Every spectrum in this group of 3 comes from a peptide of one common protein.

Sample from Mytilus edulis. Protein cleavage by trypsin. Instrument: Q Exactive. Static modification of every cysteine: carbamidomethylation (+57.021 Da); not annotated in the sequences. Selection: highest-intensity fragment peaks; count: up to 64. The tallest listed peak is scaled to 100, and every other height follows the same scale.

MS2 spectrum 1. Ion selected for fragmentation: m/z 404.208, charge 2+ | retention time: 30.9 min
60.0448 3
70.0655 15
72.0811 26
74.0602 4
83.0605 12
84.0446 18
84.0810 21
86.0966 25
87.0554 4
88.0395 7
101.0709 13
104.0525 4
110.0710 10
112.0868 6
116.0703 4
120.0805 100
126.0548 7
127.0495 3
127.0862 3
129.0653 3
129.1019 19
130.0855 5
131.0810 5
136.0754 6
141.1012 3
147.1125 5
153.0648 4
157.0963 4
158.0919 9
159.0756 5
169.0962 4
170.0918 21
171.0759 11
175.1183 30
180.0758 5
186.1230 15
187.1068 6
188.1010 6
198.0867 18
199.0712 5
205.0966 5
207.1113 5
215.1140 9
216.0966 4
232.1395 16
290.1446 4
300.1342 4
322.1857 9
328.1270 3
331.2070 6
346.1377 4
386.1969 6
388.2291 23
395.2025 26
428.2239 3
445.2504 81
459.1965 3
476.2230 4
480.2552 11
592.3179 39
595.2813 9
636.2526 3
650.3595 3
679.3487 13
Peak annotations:
  120.0805 Imm-F
  445.2504 y(5)
  592.3179 y(6)
  175.1183 y(1)
  395.2025 precursor-H2O++
  72.0811 Imm-V
  388.2291 y(4)
  129.1019 int. GV-CO
  84.0446 Imm-Q-NH3
  198.0867 b(2)-H2O
  232.1395 y(2)
  679.3487 y(7)
  101.0709 a(1)
  158.0919 y(1)-NH3
  215.1140 y(2)-NH3
  188.1010 a(2)
  331.2070 y(3)
  112.0868 Imm-R-NH3
  199.0712 b(2)-NH3
  205.0966 int. FG
  216.0966 b(2)
  157.0963 int. GV
  346.1377 b(3)-NH3
  428.2239 y(5)-NH3
  459.1965 b(5)-H2O
  60.0448 Imm-S
Peptide: QSFGGVGR [99%]

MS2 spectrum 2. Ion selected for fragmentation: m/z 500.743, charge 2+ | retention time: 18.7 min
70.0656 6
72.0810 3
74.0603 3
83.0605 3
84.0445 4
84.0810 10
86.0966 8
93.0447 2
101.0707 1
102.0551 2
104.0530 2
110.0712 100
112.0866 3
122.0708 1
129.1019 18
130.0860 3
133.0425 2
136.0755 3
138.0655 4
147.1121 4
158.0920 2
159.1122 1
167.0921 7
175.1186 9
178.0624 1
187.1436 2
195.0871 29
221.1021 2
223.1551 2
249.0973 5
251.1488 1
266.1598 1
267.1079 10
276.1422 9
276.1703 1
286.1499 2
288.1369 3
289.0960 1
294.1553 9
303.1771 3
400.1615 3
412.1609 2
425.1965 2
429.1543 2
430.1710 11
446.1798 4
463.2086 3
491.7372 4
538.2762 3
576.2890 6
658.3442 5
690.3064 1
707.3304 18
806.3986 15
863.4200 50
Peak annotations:
  110.0712 Imm-H
  863.4200 y(7)
  195.0871 b(2)
  707.3304 y(5)
  806.3986 y(6)
  175.1186 y(1)
  294.1553 b(3)
  276.1422 b(3)-H2O
  86.0966 Imm-L/I
  167.0921 a(2)
  576.2890 y(4)
  446.1798 y(3)-NH3
  84.0445 Imm-Q-NH3
  491.7372 precursor-H2O++
  72.0810 Imm-V
  463.2086 y(3)
  303.1771 y(2)
  538.2762 b(5)
  288.1369 int. GVM
  112.0866 Imm-R-NH3
  158.0920 y(1)-NH3
  425.1965 b(4)
  104.0530 Imm-M
  286.1499 y(2)-NH3
  133.0425 Imm-C(cam)
  101.0707 Imm-Q
  266.1598 a(3)
  690.3064 y(5)-NH3
  289.0960 int. CQ
Peptide: HGVMLCQR [99%]

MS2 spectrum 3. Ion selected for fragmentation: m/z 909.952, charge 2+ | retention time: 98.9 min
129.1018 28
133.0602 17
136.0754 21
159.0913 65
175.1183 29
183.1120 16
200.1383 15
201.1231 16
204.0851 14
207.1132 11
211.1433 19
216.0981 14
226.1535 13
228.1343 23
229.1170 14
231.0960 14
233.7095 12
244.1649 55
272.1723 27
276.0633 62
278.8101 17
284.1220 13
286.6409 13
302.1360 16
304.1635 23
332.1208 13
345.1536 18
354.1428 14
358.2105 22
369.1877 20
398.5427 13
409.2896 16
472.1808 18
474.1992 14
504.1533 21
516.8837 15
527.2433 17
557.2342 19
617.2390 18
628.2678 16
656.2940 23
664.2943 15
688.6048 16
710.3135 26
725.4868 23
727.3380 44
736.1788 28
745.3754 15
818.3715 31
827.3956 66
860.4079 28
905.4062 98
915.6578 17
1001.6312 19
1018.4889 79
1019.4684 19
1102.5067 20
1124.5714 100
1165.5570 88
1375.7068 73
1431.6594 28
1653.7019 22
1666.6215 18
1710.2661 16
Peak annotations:
  905.4062 y(9)
  1165.5570 y(11)
  1018.4889 y(10)
  1375.7068 y(13)
  818.3715 y(8)
  175.1183 y(1)
  358.2105 int. PLF
  201.1231 a(2)
  745.3754 y(14)++
  229.1170 b(2)
Peptide: LDTNPLFISATGNDANR [99%]

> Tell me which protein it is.
K16330 (MEDL_6946, A0A8S3QAM9).

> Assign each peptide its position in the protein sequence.
QSFGGVGR (231-238), LDTNPLFISATGNDANR (247-263), HGVMLCQR (523-530).

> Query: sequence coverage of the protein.
They cover 5% of the protein, 33 of its 639 residues.